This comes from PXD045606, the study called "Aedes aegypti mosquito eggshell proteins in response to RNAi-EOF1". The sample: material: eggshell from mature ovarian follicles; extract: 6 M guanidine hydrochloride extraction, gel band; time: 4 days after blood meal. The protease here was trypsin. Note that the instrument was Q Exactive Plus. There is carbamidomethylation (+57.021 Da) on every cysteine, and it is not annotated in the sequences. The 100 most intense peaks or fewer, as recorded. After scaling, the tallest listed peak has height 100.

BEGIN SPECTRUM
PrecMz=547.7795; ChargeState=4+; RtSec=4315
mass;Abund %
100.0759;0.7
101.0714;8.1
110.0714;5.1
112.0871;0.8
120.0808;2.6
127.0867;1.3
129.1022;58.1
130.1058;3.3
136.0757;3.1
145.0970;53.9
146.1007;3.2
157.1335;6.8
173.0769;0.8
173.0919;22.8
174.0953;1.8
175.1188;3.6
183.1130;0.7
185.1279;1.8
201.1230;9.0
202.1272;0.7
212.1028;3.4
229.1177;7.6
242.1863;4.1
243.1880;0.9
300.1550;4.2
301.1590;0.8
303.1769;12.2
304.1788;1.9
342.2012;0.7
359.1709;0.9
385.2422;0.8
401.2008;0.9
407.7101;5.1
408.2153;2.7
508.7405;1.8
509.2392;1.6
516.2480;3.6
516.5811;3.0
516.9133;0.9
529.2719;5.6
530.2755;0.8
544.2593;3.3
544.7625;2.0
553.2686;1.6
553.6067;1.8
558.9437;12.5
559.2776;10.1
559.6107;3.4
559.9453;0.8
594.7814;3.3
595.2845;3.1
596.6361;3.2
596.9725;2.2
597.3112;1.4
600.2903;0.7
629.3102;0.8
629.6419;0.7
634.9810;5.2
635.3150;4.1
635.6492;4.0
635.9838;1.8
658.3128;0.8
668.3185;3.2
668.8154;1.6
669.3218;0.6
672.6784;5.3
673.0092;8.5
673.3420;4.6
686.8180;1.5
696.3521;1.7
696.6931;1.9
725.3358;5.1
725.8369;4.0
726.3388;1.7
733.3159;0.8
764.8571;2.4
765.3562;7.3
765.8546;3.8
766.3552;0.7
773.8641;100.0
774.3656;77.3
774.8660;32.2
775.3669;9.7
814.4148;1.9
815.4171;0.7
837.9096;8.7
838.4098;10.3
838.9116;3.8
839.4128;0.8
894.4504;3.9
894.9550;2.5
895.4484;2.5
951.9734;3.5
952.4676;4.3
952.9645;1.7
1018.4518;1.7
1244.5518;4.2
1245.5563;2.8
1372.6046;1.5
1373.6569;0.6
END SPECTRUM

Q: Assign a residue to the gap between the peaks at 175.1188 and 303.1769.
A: Here the gap is 128.0581, a match for glutamine (Q) with its residue mass of 128.0586.

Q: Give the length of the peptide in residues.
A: 19 residues in total.

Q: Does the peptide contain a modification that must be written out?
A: None to report.

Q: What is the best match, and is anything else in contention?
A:
#1 TAIDIKPNFTASDREPEQR (high, 99%)

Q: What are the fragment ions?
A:
175.1188  y1
303.1769  y2
529.2719  y4
658.3128  y5
814.4148  y6
407.7101  y6(2+)
508.7405  y8(2+)
544.2593  y9(2+)
594.7814  y10(2+)
668.3185  y11(2+)
725.3358  y12(2+)
773.8641  y13(2+)
516.2480  y13(3+)
837.9096  y14(2+)
558.9437  y14(3+)
894.4504  y15(2+)
596.6361  y15(3+)
951.9734  y16(2+)
634.9810  y16(3+)
672.6784  y17(3+)
696.3521  y18(3+)
173.0919  b2
401.2008  b4
629.3102  b17(3+)
764.8571  y13-H2O(2+)
765.3562  y13-NH3(2+)
145.0970  a2
157.1335  internal AI-CO
185.1279  internal AI
201.1230  internal ID-CO
212.1028  internal PN
229.1177  internal ID
242.1863  internal IK
300.1550  internal AID
342.2012  internal IDI
359.1709  internal PNF
101.0714  imm Q
112.0871  imm R-NH3
120.0808  imm F
146.1007  a2 13C
174.0953  b2 13C
202.1272  internal ID-CO 13C
243.1880  internal IK 13C
301.1590  internal AID 13C
304.1788  y2 13C
408.2153  y6(2+) 13C
509.2392  y8(2+) 13C
516.5811  y13(3+) 13C
516.9133  y13(3+) 13C2
530.2755  y4 13C
544.7625  y9(2+) 13C
559.2776  y14(3+) 13C
559.6107  y14(3+) 13C2
559.9453  y14(3+) 13C3
595.2845  y10(2+) 13C
596.9725  y15(3+) 13C
597.3112  y15(3+) 13C2
629.6419  b17(3+) 13C
635.3150  y16(3+) 13C
635.6492  y16(3+) 13C2
635.9838  y16(3+) 13C3
668.8154  y11(2+) 13C
669.3218  y11(2+) 13C2
673.0092  y17(3+) 13C
673.3420  y17(3+) 13C2
696.6931  y18(3+) 13C
725.8369  y12(2+) 13C
726.3388  y12(2+) 13C2
765.8546  y13-NH3(2+) 13C
766.3552  y13-NH3(2+) 13C2
774.3656  y13(2+) 13C
774.8660  y13(2+) 13C2
775.3669  y13(2+) 13C3
815.4171  y6 13C
838.4098  y14(2+) 13C
838.9116  y14(2+) 13C2
839.4128  y14(2+) 13C3
894.9550  y15(2+) 13C
952.4676  y16(2+) 13C
952.9645  y16(2+) 13C2

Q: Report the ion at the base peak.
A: Identity of m/z 773.8641: y13(2+) - the last 13 residues (PNFTASDREPEQR), charge 2+.

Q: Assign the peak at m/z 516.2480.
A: m/z 516.2480: y13(3+), the last 13 residues (PNFTASDREPEQR), charge 3+.

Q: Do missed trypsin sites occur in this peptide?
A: 1 altogether: after R14.

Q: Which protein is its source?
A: Tyrosinase copper-binding domain-containing protein (5575366, Q16P46), residues 176 to 194 (not unique: other genes encoding it, 1).